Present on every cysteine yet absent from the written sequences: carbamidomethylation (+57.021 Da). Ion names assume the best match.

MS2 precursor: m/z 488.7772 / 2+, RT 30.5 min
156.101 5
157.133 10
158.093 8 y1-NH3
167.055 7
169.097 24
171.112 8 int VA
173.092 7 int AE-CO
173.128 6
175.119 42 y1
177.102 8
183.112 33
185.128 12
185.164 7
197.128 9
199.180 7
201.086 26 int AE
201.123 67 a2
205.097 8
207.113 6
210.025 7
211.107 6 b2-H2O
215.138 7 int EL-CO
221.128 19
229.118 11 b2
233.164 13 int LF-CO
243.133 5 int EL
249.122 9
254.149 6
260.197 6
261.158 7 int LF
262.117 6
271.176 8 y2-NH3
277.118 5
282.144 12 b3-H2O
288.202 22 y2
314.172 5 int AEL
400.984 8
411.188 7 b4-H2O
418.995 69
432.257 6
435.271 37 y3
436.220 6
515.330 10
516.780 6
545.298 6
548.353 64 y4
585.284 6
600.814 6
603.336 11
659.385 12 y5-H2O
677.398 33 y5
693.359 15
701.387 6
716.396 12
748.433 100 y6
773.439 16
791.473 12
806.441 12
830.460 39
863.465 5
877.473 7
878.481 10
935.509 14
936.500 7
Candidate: EVAELFLR - 0.50; or EVAEIFLR - 0.50
The I/L forms fit the peaks equally well.
Precursor neutral mass: 975.540 Da

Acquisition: organism=Nicotiana benthamiana. Sample conditions: material: leaf; treatment: biotin labelling; extract: streptavidin enrichment of biotinylated proteins. Proteins were subjected to digestion with trypsin. Instrument = Q Exactive; fragmentation = HCD.